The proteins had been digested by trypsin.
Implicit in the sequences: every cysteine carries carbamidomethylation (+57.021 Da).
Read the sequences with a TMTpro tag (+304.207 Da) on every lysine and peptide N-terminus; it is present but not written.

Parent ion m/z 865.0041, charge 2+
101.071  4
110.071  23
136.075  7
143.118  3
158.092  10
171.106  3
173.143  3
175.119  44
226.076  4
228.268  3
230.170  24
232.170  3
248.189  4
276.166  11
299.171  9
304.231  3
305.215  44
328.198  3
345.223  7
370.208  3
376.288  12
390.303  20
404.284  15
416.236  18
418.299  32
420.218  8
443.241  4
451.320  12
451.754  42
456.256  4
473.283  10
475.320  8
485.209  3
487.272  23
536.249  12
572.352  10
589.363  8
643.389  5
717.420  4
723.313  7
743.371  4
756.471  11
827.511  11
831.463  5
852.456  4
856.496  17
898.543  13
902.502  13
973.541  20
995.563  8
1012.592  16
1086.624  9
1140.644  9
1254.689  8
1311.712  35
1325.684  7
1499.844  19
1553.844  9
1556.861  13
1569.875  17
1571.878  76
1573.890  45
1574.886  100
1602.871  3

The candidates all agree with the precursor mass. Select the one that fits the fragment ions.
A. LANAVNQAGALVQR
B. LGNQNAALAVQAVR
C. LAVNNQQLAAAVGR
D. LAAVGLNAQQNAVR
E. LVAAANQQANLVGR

The peptide is LGNQNAALAVQAVR (B).

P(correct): 99%
Interpreted peaks:
- y1, 175.12
- y3, 345.22
- y4, 473.28
- y5, 572.35
- y6, 643.39
- y7, 756.47
- y8, 827.51
- y9, 898.54
- y10, 1012.59
- y11, 1140.64
- y12, 1254.69
- y13, 1311.71
- b1, 418.30
- b2, 475.32
- b3, 589.36
- b4, 717.42
- b5, 831.46
- b6, 902.50
- b7, 973.54
- b8, 1086.62
- y1-NH3, 158.09
- y3-NH3, 328.20
- y4-NH3, 456.26
- y10-NH3, 995.56
- a1, 390.30
- parent-NH3(2+), 856.50
- internal AVQ, 299.17
- internal NAAL, 370.21
- imm Q, 101.07
- cleaved tag, 305.22